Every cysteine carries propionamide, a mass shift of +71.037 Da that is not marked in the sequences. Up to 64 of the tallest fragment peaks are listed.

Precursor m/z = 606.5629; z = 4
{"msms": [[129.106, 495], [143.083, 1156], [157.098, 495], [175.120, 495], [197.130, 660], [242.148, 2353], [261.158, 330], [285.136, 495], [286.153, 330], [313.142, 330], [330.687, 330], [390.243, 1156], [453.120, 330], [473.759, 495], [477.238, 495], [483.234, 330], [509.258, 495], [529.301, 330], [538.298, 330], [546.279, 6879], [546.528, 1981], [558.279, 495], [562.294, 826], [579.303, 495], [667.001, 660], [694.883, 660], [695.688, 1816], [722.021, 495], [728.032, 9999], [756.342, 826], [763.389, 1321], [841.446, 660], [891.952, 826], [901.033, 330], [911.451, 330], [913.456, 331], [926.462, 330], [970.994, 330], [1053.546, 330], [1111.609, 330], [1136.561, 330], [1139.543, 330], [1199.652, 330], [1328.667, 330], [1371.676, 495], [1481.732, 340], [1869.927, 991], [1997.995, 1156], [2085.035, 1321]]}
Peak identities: 175.120 [y(1) +R]; 390.243 [y(3) +KS]; 562.294 [y(5) +GD]; 473.759 [y(8)++ +LRD]; 763.389 [y(13)++]; 509.258 [y(13)+++]; 841.446 [y(15)++ +GV]; 891.952 [y(16)++ +T]; 1869.927 [y(17) +S]; 970.994 [y(18)++ +A]; 1997.995 [y(19) +G]; 2085.035 [y(20) +S]; 695.688 [y(20)+++]; 728.032 [y(21)+++ +P]; 546.279 [y(21)++++]; 143.083 [b(2) +AA]; 242.148 [b(3) +V]; 1371.676 [y(12)-NH3]; 926.462 [y(17)-H2O++]; 157.098 [internal-GV]; 197.130 [internal-VP]; 546.528 [y(21)++++ iso1]
Best hit: AAVPSGASTGVHEALELRDGDKSR
How sure: 0.99
Not ruled out: nothing close
Formula: C100H167N33O37
Error: +1.0 ppm
Intensity explained: 77%
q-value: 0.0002
Precursor neutral mass: 2422.222 Da
Order taken from the database: G10-V11, H12-E16, L17-D19, G20-D21, K22-S23

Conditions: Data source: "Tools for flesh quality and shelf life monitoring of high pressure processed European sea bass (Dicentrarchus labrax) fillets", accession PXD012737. Taxon: Dicentrarchus labrax. Experimental condition: run type: pooled QC. Digested with trypsin. Tandem mass spectra were obtained on TripleTOF 5600.